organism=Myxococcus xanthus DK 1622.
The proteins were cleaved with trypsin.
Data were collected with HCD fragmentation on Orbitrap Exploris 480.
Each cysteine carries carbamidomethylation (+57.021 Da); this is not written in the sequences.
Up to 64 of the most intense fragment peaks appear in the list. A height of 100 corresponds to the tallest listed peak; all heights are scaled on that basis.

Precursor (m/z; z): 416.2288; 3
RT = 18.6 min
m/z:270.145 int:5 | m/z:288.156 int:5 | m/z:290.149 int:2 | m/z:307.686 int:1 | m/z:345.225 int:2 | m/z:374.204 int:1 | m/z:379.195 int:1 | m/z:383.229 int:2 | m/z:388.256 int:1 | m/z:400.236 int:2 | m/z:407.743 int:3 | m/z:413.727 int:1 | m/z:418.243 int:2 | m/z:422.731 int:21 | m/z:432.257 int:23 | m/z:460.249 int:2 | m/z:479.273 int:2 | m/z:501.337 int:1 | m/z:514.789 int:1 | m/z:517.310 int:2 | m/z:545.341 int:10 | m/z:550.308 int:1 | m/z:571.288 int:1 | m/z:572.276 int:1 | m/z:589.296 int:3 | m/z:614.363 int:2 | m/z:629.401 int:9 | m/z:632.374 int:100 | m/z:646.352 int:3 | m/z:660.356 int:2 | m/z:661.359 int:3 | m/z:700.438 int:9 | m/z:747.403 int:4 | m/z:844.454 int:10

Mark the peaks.
418.24: y3+, 517.31: y4+, 646.35: y5+, 747.40: y6+, 374.20: y6++, 844.45: y7+, 422.73: y7++, 514.79: y9++, 550.31: y10++, 290.15: b3+, 479.27: b9++, 400.24: y3-H2O+, 413.73: y7-H2O++, 383.23: int(ALPT)

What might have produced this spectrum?
FAALPTEVKDR [0.90]

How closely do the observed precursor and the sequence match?
Compared with the calculated m/z (416.2312), the error amounts to -5.7 ppm.

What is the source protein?
Non-haem dioxygenase N-terminal domain-containing protein (MXAN_7307, Q1CW03), residues 160 to 170.

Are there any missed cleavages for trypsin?
1 altogether: after K9.

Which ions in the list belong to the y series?
y3, y4, y5, y6, y7, y9 and y10.